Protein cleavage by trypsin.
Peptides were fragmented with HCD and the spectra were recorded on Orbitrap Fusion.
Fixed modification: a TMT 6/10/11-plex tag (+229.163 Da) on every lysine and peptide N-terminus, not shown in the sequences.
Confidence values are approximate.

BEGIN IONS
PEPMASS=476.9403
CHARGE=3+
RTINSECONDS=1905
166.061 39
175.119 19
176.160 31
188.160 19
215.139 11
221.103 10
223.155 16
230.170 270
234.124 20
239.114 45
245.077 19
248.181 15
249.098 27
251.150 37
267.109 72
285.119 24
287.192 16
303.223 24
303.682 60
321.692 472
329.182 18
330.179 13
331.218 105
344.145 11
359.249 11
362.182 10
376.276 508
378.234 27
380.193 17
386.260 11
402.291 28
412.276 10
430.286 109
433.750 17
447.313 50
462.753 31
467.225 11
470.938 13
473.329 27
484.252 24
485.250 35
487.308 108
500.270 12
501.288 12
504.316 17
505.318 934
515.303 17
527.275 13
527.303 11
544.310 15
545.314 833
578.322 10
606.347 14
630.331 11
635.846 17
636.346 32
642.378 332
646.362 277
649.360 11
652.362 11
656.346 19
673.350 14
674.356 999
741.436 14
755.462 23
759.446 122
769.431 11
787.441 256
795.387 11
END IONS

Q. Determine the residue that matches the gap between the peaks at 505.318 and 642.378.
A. With a residue mass of 137.059, histidine (H) matches the gap of 137.060.

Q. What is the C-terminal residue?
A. Lysine (K).

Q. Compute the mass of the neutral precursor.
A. Using (m/z − 1.00728) × 3, the mass is 1427.799 Da.

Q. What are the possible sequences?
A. TVDEIHEK
Est. probability: 99%
Lower-ranked matches: nothing close

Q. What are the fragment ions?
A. 674.356 [b4] | 505.318 [y2] | 545.314 [b3] | 376.276 [y1] | 321.692 [y3^2+] | 642.378 [y3] | 646.362 [a4] | 230.170 [intact tag] | 787.441 [b5] | 759.446 [a5] | 430.286 [b2] | 487.308 [y2-H2O] | 331.218 [b1] | 267.109 [HE internal] | 239.114 [HE-CO internal] | 251.150 [IH internal] | 462.753 [b6^2+] | 402.291 [a2] | 249.098 [HE-H2O internal] | 378.234 [y4^2+] | 303.223 [a1] | 755.462 [y4] | 245.077 [DE internal] | 656.346 [b4-H2O] | 380.193 [EIH internal] | 433.750 [y5-H2O^2+] | 223.155 [IH-CO internal] | 527.275 [b7^2+] | 470.938 [prec-H2O^3+] | 500.270 [y6^2+] | 359.249 [y1-NH3] | 527.303 [b3-H2O] | 769.431 [b5-H2O] | 344.145 [VDE internal] | 362.182 [EIH-H2O internal] | 412.276 [b2-H2O]

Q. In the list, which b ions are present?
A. b1, b2, b3, b4, b5, b6 and b7.